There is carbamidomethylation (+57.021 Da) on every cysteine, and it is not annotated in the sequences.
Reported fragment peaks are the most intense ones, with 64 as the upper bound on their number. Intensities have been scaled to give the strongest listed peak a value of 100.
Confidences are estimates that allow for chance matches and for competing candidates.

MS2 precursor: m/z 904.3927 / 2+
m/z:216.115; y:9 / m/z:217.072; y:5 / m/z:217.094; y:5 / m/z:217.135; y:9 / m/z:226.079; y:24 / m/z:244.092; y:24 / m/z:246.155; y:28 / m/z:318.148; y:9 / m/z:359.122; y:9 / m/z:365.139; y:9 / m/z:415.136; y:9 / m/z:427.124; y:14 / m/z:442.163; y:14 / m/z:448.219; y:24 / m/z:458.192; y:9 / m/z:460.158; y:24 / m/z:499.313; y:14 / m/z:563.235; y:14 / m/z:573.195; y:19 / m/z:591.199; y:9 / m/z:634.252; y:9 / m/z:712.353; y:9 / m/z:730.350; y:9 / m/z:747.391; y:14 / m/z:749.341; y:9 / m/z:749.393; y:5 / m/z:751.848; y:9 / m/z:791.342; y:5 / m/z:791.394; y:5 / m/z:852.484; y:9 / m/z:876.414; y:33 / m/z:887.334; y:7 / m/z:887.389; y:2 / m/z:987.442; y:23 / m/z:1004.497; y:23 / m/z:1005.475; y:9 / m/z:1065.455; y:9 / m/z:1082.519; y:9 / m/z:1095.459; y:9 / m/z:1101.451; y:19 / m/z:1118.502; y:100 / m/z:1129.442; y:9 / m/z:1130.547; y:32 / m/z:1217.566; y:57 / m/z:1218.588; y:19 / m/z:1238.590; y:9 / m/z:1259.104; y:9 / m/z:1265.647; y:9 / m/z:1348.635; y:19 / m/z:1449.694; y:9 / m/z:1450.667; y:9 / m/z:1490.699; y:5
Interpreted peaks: 246.16 -> y2; 448.22 -> y4; 563.24 -> y5; 876.41 -> y8; 1118.50 -> y10; 1217.57 -> y11; 1348.64 -> y12; 244.09 -> b2; 359.12 -> b3; 591.20 -> b5; 730.35 -> y7-NH3; 987.44 -> y9-NH3; 226.08 -> b2-H2O; 442.16 -> b4-H2O; 573.20 -> b5-H2O
ID: NEDTMVNQELADSDAR
Probability correct: 99%
Modified residues: none
Molecular formula: C70H114N22O32S
Error: +1.0 ppm
Matched intensity: 51%
Precursor neutral mass: 1806.771 Da

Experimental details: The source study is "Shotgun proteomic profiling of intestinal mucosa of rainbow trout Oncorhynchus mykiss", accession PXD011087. Sample: Oncorhynchus mykiss. The sample: material: posterior intestinal mucosa; treatment: Yersinia ruckeri biotype 1 (CSF007-82) bath exposure; time: 3 days post exposure; extract: FASP tryptic digest. Protease for the digest: trypsin. What were the spectra measured on? TripleTOF 5600.